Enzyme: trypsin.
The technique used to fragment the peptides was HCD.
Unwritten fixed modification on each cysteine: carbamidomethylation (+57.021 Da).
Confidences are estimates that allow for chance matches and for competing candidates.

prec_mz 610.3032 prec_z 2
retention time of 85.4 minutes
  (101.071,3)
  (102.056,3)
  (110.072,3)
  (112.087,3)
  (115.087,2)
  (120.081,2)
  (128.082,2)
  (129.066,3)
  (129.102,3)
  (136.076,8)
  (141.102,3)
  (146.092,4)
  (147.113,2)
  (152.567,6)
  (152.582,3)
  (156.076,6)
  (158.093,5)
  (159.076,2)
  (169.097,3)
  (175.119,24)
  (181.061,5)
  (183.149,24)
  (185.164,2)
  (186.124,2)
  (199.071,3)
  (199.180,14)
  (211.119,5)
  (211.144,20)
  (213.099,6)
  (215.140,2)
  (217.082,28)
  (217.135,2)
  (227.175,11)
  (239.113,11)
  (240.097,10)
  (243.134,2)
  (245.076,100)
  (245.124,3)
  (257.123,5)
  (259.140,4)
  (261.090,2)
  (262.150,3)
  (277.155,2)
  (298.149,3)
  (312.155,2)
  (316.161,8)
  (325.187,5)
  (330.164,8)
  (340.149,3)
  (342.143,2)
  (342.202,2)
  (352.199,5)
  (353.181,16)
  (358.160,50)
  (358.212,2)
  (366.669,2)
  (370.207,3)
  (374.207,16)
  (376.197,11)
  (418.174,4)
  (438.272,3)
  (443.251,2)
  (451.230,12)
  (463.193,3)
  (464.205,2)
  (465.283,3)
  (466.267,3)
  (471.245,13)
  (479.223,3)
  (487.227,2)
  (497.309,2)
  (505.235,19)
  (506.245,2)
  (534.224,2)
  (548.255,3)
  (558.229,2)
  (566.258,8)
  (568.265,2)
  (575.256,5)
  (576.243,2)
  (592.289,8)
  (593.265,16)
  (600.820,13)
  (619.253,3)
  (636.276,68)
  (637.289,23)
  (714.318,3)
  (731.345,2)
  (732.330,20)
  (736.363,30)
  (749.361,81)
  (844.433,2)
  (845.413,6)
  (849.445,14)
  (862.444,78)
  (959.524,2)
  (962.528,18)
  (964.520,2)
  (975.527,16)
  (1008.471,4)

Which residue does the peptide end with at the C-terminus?
R (arginine).

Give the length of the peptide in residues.
Residue count: 10.

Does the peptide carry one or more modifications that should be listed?
No modification to report.

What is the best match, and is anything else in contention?
DEILLMENSR (0.99)

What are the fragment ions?
- Imm-E, 102.06
- Imm-R-NH3, 112.09
- y1-NH3, 158.09
- y1, 175.12
- int(IL-CO), 199.18
- int(EI-CO), 215.14
- a2, 217.08
- int(IL), 227.18
- int(EI), 243.13
- b2, 245.08
- y2-NH3, 245.12
- int(ME), 261.09
- y2, 262.15
- a3, 330.16
- b3-H2O, 340.15
- b3, 358.16
- y6-NH3++, 366.67
- y3, 376.20
- a4, 443.25
- b4, 471.25
- y4-H2O, 487.23
- y4, 505.24
- y5-NH3, 619.25
- y5, 636.28
- y6-H2O, 731.35
- y6-NH3, 732.33
- y6, 749.36
- y7-H2O, 844.43
- y7-NH3, 845.41
- y7, 862.44
- y8, 975.53